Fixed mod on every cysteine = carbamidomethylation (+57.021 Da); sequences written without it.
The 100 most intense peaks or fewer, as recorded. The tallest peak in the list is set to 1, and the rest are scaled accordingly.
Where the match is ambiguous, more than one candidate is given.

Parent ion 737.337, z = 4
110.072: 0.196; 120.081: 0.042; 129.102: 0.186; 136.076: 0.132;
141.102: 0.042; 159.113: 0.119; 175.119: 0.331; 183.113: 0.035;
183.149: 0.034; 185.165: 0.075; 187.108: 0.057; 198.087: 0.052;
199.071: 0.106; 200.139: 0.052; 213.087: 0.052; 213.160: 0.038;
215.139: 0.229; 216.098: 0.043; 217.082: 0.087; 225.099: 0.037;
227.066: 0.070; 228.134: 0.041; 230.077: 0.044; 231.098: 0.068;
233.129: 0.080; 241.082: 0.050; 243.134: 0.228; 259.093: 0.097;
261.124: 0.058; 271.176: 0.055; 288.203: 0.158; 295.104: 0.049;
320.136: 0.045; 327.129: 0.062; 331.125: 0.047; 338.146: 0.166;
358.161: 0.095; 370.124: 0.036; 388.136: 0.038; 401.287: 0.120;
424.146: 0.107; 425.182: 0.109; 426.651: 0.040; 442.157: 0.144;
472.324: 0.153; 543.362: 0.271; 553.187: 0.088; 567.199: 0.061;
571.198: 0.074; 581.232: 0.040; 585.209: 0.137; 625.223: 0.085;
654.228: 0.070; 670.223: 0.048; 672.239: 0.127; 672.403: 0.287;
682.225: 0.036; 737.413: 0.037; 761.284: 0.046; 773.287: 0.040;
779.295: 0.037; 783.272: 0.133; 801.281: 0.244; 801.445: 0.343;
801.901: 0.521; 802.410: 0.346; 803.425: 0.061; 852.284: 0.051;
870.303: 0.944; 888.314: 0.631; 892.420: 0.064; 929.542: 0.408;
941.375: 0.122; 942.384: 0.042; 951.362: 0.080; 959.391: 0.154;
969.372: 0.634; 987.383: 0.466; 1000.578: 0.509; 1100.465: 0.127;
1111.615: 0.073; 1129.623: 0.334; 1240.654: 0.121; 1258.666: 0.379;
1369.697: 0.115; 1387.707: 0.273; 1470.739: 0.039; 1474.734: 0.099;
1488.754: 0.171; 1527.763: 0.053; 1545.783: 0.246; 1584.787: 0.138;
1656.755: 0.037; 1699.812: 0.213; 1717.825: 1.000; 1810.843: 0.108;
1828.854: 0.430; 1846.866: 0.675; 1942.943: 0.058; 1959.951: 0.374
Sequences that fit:
- AEHSCSESVLEDGGTEEEAKEEAAIIR (prob. 0.99)
Modified residues: only the fixed ones | Matched intensity: 86% | Bonds covered: 24 of 26 | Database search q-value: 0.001 | Neutral mass: 2945.319 Da
Fragment matches:
m/z 110.072: imm H
m/z 159.113: int. SV-CO
m/z 175.119: y1+
m/z 185.165: int. VL-CO
m/z 187.108: int. SV
m/z 198.087: int. GGT-H2O
m/z 199.071: int. SE-H2O
m/z 200.139: int. AK
m/z 213.087: int. TE-H2O
m/z 213.160: int. VL
m/z 215.139: int. LE-CO
m/z 216.098: int. GGT
m/z 217.082: int. SE
m/z 225.099: int. HS
m/z 230.077: int. DGG
m/z 231.098: int. TE
m/z 241.082: int. EE-H2O
m/z 243.134: int. LE
m/z 259.093: int. EE
m/z 271.176: y2-NH3+
m/z 288.203: y2+
m/z 320.136: b3-H2O+
m/z 331.125: int. DGGT
m/z 338.146: b3+
m/z 358.161: int. LED
m/z 370.124: int. EEE-H2O
m/z 388.136: int. EEE
m/z 401.287: y3+
m/z 425.182: b4+
m/z 472.324: y4+
m/z 543.362: y5+
m/z 567.199: b5-H2O+
m/z 585.209: b5+
m/z 654.228: b6-H2O+
m/z 672.239: b6+
m/z 672.403: y6+
m/z 773.287: a7+
m/z 783.272: b7-H2O+
m/z 801.281: b7+
m/z 801.445: y7+
m/z 801.901: y15++
m/z 802.410: y15++ M+1
m/z 870.303: b8-H2O+
m/z 888.314: b8+
m/z 929.542: y8+
m/z 959.391: a9+
m/z 969.372: b9-H2O+
m/z 987.383: b9+
m/z 1000.578: y9+
m/z 1100.465: b10+
m/z 1111.615: y10-H2O+
m/z 1129.623: y10+
m/z 1240.654: y11-H2O+
m/z 1258.666: y11+
m/z 1369.697: y12-H2O+
m/z 1387.707: y12+
m/z 1470.739: y13-H2O+
m/z 1488.754: y13+
m/z 1527.763: y14-H2O+
m/z 1545.783: y14+
m/z 1584.787: y15-H2O+
m/z 1699.812: y16-H2O+
m/z 1717.825: y16+
m/z 1828.854: y17-H2O+
m/z 1846.866: y17+
m/z 1959.951: y18+

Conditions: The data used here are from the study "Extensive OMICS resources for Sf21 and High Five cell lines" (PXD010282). Species in the dataset: Spodoptera frugiperda and Trichoplusia ni. The sample: strain: Sf21; material: cells; extract: tryptic peptides, high pH reversed-phase prefractionated; method: MaxQuant Andromeda peak list, HCD FTMS. Enzymatic digestion was performed using trypsin. Fragment m/z values are singly charged equivalents where a charge could be assigned, and as recorded otherwise.